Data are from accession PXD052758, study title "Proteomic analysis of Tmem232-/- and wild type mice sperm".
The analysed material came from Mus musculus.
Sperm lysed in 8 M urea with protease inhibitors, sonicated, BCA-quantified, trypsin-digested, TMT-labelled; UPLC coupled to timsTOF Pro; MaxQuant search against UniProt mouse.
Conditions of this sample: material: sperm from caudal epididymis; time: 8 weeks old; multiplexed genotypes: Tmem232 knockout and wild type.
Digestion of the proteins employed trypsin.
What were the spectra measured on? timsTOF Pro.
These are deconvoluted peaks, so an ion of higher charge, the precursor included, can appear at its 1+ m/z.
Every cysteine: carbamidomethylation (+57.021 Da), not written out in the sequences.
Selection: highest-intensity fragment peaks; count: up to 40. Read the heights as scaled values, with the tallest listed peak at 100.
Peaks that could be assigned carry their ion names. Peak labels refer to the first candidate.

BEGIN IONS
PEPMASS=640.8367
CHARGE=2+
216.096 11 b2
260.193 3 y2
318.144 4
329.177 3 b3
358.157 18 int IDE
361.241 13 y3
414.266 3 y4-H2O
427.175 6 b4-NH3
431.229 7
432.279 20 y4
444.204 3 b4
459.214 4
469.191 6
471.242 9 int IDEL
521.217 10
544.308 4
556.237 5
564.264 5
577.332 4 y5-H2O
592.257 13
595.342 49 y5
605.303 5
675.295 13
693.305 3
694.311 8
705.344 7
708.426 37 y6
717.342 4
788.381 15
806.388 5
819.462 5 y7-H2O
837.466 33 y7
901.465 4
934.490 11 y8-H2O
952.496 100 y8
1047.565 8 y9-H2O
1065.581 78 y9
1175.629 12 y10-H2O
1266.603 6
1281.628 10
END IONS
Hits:
  SQIDELYATIK (confidence 99%)
Modifications: none
Molecular formula: C57H93N13O20
Precursor error: -5.6 ppm
Share of listed intensity explained: 75%
Bond coverage: 8 of 10
Protein: Long-chain-fatty-acid--CoA ligase 1 (Acsl1, P41216)
Residues: 688-698
Stretches of unproven order: S1-Q2, I10-K11